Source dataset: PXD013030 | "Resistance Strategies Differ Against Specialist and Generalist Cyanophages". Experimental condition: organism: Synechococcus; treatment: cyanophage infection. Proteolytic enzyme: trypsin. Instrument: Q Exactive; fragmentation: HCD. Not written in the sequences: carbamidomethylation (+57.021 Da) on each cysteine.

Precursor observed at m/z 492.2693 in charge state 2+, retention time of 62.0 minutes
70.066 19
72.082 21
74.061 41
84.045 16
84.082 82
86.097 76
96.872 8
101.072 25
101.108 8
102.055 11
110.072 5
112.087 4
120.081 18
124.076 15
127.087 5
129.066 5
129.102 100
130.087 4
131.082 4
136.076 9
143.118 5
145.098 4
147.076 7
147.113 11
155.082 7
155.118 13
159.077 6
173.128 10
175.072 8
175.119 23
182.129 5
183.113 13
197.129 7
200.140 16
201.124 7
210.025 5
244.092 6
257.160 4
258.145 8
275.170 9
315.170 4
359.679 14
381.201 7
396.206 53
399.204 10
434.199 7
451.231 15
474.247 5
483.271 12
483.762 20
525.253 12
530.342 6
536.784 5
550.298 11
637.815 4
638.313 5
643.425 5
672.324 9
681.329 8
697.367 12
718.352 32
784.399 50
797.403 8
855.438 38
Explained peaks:
175.119  y1 +R
451.231  y3 +P(+15.99)Y
550.298  y4 +V
697.367  y5 +F
784.399  y6 +S
855.438  y7 +A
200.140  b2 +KA
182.129  b2-H2O
183.113  b2-NH3
315.170  b6-NH3^2+
396.206  b7-H2O^2+
101.108  a1
483.762  precursor-NH3^2+
70.066  imm. P
72.082  imm. V
84.082  imm. K-NH3
112.087  imm. R-NH3
120.081  imm. F
136.076  imm. Y
Candidates:
#1 KASFVP(+15.99)YR, 75%
Neutral mass: 982.524 Da